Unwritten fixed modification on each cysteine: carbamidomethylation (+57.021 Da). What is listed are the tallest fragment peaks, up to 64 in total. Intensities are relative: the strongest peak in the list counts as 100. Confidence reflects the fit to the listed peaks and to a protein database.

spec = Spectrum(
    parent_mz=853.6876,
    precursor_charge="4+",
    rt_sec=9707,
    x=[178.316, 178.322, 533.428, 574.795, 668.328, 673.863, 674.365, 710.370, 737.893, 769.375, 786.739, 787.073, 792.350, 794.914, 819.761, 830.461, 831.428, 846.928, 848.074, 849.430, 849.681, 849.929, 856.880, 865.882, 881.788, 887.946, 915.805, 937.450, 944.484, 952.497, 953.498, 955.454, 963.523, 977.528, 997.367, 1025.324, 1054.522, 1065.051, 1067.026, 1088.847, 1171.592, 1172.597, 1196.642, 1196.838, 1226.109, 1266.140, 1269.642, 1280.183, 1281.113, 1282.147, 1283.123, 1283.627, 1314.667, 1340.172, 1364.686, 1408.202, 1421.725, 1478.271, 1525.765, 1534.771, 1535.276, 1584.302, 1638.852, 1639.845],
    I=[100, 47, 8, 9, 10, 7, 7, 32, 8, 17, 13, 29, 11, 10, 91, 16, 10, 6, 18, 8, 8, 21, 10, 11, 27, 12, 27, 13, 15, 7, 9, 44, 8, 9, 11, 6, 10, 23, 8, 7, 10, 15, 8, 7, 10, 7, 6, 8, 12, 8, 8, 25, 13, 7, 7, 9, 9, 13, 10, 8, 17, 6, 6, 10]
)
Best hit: YYDILTWVTQPQLEGNQVVEGNLHVPGVDK
Match confidence: 0.99
Alternative assignments: n/a
Modified residues: none
Monoisotopic mass: 3410.7147 Da
Mass error: +1.9 ppm
Explained intensity: 57%
Ions assigned:
- 574.795: z11 2+
- 668.328: b5
- 673.863: z13 2+
- 674.365: z13 2+ 13C
- 710.370: y20 3+
- 737.893: z14 2+
- 769.375: b6
- 786.739: y22 3+
- 787.073: y22 3+ 13C
- 794.914: z15 2+
- 819.761: y23 3+
- 831.428: y16 2+
- 849.430: parent-NH3 4+
- 849.681: parent-NH3 4+ 13C
- 849.929: parent-NH3 4+ 13C2
- 881.788: y24 3+
- 887.946: z17 2+
- 937.450: b7-H2O
- 944.484: z18 2+
- 952.497: y18 2+
- 955.454: b7
- 963.523: z9+H
- 1054.522: b8
- 1065.051: y20 2+
- 1171.592: z22 2+
- 1172.597: c9
- 1283.627: b10
- 1364.686: z25 2+
- 1408.202: c24 2+
- 1525.765: c12
- 1534.771: c27 2+
- 1535.276: z28 2+
- 1584.302: c28 2+
- 1638.852: c13
- 1639.845: c13 13C

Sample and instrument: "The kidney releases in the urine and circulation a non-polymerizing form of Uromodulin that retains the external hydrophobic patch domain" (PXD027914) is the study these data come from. The study asks whether a non-polymerizing form of uromodulin that keeps the external hydrophobic patch (THP+EHP) exists in urine and serum. Uromodulin was immunoprecipitated from human urine (after removing polymerizing THP) or from serum and digested with trypsin or chymotrypsin to map its C terminus by LC-MS/MS with different fragmentation modes. Sample details: organism: Homo sapiens; method: Orbitrap Fusion Lumos, trypsin digest, EThcD. Proteolytic enzyme: trypsin. Fragmentation technique: EThcD.